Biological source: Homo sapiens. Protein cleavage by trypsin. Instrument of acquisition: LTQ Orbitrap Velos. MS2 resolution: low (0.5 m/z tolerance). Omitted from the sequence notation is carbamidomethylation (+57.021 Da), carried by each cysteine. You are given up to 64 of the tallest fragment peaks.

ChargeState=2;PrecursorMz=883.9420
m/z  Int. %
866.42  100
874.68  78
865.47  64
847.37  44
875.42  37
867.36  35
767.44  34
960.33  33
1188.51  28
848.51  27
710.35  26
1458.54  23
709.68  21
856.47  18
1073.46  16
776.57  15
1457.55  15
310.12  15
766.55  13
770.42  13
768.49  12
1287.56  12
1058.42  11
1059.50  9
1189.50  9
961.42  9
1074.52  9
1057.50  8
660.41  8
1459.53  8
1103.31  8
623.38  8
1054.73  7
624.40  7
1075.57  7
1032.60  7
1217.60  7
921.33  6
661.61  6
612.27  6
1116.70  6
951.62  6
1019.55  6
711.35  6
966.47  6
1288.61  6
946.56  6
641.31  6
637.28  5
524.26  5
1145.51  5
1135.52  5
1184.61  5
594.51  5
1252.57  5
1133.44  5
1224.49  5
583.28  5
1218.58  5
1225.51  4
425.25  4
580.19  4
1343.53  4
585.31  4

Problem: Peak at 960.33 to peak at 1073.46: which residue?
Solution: Peak-to-peak difference 113.13; matches leucine or isoleucine (L/I), residue mass 113.08.

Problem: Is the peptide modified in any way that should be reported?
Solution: Yes, it bears a heavy SILAC label on R15.

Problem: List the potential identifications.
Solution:
#1 AYNMVDIIHSVVDER(+6.02) (confident)

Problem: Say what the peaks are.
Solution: 310.12: y2, 524.26: y4, 709.68: y12 2+, 710.35: y6, 711.35: y6 iso1, 847.37: y7, 874.68: prec-H2O 2+, 960.33: y8, 961.42: y8 iso1, 1057.50: b9, 1073.46: y9, 1074.52: y9 iso1, 1188.51: y10, 1189.50: y10 iso1, 1287.56: y11, 1288.61: y11 iso1, 1457.55: b13